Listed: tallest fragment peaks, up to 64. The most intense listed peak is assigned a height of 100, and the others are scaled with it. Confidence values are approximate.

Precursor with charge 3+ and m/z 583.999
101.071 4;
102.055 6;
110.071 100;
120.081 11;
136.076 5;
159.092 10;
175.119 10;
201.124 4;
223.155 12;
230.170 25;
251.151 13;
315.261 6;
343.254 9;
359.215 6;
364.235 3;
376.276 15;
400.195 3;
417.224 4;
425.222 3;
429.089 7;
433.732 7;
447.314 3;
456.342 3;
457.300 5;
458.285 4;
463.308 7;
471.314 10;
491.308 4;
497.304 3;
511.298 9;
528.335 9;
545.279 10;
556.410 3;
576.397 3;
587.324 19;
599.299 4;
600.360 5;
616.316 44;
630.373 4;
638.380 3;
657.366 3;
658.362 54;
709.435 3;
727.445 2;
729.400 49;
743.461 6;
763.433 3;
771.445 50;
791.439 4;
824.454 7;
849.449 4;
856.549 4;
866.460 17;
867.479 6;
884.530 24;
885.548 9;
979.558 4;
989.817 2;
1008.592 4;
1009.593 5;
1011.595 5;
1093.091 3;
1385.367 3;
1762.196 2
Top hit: [TMT6plex]-EVEALLHLAQQNR (prob. 99%)
Modifications: a TMT 6/10/11-plex tag on the N-terminus; Formula: C73[13C]4H129N22[15N]O23; Theoretical neutral mass: 1748.9736 Da; Share of listed intensity explained: 69%; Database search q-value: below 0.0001; Neutral mass: 1748.975 Da; Order not fixed by the main ion series: Q11-N12
Identified fragments: 101.071 -> imm Q, 102.055 -> imm E, 110.071 -> imm H, 175.119 -> y1, 223.155 -> int LH-CO, 230.170 -> intact tag, 251.151 -> int LH, 359.215 -> b1, 364.235 -> int LLH, 400.195 -> y3-NH3, 417.224 -> y3, 425.222 -> y7-NH3²⁺, 433.732 -> y7²⁺, 458.285 -> b2, 511.298 -> b7²⁺, 545.279 -> y4, 587.324 -> b3, 616.316 -> y5, 658.362 -> b4, 729.400 -> y6, 771.445 -> b5, 866.460 -> y7, 884.530 -> b6

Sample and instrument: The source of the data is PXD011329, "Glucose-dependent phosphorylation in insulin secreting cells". Origin (species): Rattus norvegicus. Recorded for this sample: strain: INS-1E; material: cell lysate; medium: Krebs-Ringer bicarbonate HEPES buffer; multiplexed conditions: high glucose 16.7 mM and low glucose 2.5 mM at 5, 30 and 60 min. Proteolysis: trypsin. Spectra from LTQ Orbitrap Elite.